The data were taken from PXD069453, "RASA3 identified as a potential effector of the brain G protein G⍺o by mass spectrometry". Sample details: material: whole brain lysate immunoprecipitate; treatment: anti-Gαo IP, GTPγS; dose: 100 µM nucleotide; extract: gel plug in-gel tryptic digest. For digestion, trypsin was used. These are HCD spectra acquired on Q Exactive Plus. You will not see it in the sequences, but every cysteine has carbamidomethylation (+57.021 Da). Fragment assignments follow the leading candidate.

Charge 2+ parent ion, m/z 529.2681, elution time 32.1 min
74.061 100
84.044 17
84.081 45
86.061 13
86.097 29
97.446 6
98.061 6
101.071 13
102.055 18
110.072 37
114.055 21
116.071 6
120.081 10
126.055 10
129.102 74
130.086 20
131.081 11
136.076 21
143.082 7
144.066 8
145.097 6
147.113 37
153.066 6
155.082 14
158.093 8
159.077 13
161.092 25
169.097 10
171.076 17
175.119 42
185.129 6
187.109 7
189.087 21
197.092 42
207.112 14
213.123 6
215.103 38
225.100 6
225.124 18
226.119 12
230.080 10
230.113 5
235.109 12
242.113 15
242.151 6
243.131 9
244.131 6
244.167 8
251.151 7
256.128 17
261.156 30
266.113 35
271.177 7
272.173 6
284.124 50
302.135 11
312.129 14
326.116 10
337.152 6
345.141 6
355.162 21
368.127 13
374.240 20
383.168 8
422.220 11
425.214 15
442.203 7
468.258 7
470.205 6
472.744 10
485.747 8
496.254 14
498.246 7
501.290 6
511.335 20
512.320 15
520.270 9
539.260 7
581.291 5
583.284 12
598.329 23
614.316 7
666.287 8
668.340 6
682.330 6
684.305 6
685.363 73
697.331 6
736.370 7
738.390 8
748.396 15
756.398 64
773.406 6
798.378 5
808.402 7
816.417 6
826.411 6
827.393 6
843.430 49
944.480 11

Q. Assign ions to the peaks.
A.
- 74.06: imm(T)
- 129.10: y1-18
- 685.36: y6
- 756.40: y7
- 284.12: b3-18
- 843.43: y8
- 84.08: imm(K-17)
- 197.09: b2-18
- 215.10: b2
- 110.07: imm(H)
- 147.11: y1
- 261.16: y2
- 86.10: imm(L/I)
- 161.09: internal TS-28
- 598.33: y5
- 355.16: b4-18
- 114.06: b1
- 189.09: internal TS
- 374.24: y3
- 130.09: y1-17
- 171.08: internal TS-18
- 425.21: internal SSHL
- 312.13: internal SSH
- 86.06: a1
- 159.08: internal SA
- 302.14: b3
- 131.08: internal SA-28
- 944.48: y9
- 422.22: y8^2+
- 472.74: y9^2+
- 666.29: b7-18
- 738.39: y7-18
- 383.17: internal ASSH
- 251.15: internal HL
- 187.11: a2
- 668.34: y6-17
- 826.41: y8-17
- 225.10: internal SH
- 244.13: y2-17

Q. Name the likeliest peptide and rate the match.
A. (ac)-ATSASSHLNK, 99%

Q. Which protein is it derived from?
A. Glutamine synthetase (Glul, P15105), residues 2 to 11.

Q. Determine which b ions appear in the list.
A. b1, b2 and b3.